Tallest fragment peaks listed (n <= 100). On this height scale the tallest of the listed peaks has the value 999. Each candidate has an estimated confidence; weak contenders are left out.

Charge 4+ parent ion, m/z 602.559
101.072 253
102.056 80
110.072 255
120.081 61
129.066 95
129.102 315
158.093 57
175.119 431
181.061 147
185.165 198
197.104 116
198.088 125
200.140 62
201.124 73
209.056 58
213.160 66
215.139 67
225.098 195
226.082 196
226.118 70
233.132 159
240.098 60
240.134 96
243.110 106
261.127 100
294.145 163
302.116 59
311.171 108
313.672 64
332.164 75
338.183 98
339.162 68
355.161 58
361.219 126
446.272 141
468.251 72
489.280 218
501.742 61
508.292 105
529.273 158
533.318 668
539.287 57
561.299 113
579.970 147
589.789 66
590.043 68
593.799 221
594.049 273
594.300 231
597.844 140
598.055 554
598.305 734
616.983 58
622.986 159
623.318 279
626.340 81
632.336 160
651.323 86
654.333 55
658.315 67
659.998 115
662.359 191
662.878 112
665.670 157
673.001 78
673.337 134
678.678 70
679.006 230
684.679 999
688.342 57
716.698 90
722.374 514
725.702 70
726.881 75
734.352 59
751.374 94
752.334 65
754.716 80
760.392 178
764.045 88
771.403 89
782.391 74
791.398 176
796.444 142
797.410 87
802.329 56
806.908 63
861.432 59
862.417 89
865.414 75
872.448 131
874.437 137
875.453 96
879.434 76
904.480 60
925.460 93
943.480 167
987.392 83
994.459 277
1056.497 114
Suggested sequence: QNLGQEREEEEIRGLHQSVR
Confidence: 99%
Modified residues: none
Explained intensity: 51%
Bonds covered: 16 of 19
Protein's organism: Homo sapiens
Observed mass: 2406.207 Da
Peak annotations: 175.12 is y1; 361.22 is y3; 489.28 is y4; 626.34 is y5; 313.67 is y5++; 796.44 is y7; 533.32 is y9++; 597.84 is y10++; 662.36 is y11++; 726.88 is y12++; 791.40 is y13++; 579.97 is y14+++; 622.99 is y15+++; 665.67 is y16+++; 684.68 is y17+++; 722.37 is y18+++; 760.39 is y19+++; 243.11 is b2; 158.09 is y1-NH3; 782.39 is y13-H2O++; 925.46 is y15-NH3++; 225.10 is b2-H2O; 226.08 is b2-NH3; 338.18 is b3-H2O; 339.16 is b3-NH3; 101.07 is a1; 598.06 is p-H2O++++; 598.31 is p-NH3++++; 102.06 is imm E; 110.07 is imm H; 623.32 is y15+++ iso1

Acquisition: Source species: Homo sapiens. Sample details: material: purified centrosomes; extract: centrosome fraction; method: nanoLC-MS/MS, Q Exactive. The protease used was trypsin. MS/MS fragmentation: HCD.